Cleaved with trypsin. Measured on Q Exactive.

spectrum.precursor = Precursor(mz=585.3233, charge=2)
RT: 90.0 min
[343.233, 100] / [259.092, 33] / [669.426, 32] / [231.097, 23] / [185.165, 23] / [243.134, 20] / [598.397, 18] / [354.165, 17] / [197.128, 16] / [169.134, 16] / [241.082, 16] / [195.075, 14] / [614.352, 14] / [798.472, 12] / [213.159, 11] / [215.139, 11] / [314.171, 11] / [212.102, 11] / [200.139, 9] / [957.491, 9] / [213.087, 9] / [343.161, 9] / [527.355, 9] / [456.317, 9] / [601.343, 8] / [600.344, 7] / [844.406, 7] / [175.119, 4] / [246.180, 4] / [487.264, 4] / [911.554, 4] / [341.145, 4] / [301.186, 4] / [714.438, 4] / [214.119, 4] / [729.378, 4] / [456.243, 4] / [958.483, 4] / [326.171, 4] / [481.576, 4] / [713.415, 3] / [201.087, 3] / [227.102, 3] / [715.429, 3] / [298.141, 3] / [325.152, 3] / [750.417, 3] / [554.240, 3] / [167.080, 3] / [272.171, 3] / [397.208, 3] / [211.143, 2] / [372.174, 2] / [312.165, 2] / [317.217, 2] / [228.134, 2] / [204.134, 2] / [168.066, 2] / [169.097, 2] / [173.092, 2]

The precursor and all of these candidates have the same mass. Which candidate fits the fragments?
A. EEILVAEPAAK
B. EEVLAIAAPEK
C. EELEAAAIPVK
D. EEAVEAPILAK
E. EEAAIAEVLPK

Selected: C, EELEAAAIPVK. The b and y ion matches total 4 for A, 2 for B, 10 for C, 2 for D and 3 for E.

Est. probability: 99%
Assigned peaks:
* 343.233 = y3
* 259.092 = b2
* 669.426 = y7
* 231.097 = a2
* 243.134 = internal-EL
* 598.397 = y6
* 354.165 = b3-H2O
* 197.128 = internal-PV
* 169.134 = internal-PV-CO
* 241.082 = b2-H2O
* 798.472 = y8
* 215.139 = internal-EL-CO
* 314.171 = internal-LEA
* 343.161 = internal-EAAA
* 527.355 = y5
* 456.317 = y4
* 246.180 = y2
* 911.554 = y9
* 214.119 = internal-AAA
* 201.087 = internal-EA
* 554.240 = b5-H2O
* 211.143 = internal-IP
* 372.174 = b3
* 173.092 = internal-EA-CO